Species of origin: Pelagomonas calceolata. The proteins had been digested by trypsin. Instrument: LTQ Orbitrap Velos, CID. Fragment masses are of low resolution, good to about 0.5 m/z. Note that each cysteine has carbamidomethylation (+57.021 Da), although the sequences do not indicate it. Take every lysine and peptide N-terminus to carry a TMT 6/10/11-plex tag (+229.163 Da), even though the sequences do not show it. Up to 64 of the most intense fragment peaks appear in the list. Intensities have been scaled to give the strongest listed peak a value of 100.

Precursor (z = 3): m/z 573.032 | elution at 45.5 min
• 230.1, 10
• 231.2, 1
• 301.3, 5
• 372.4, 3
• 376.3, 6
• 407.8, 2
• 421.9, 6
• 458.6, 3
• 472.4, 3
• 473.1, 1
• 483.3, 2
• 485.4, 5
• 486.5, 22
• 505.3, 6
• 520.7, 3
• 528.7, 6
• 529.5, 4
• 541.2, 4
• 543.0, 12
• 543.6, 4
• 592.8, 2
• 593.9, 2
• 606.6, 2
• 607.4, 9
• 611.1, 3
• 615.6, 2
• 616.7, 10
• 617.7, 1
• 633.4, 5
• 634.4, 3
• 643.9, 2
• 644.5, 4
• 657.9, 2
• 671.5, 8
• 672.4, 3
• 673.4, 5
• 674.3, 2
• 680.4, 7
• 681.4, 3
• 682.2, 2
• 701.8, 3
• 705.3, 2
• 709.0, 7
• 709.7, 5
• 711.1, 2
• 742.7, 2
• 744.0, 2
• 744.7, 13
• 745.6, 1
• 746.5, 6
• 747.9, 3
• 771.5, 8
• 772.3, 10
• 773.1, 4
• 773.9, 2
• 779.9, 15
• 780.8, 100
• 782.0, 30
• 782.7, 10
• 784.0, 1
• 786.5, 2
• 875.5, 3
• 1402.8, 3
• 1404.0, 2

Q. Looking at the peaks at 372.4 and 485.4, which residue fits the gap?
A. Taking the difference yields 113.0, in agreement with leucine or isoleucine (L/I), residue mass 113.1.

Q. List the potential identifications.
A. AAIKELQEK
Match probability: 0.99

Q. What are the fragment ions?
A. b(1) 301.3 | b(2) 372.4 | y(1) 376.3 | b(4)^2 421.9 | b(3) 485.4 | b(5)^2 486.5 | y(2) 505.3 | b(6)^2 543.0 | b(7)^2 607.4 | y(6)^2 616.7 | y(3) 633.4 | y(3) iso1 634.4 | b(8)^2 671.5 | y(7)^2 673.4 | y(8)^2 709.0 | y(4) 746.5 | y(5) 875.5

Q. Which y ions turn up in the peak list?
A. y1, y2, y3, y4, y5, y6, y7 and y8.

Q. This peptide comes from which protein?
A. 40S ribosomal protein S25 (PCAL00307_LOCUS22558, A0A6U1KXX3), residues 79 to 87.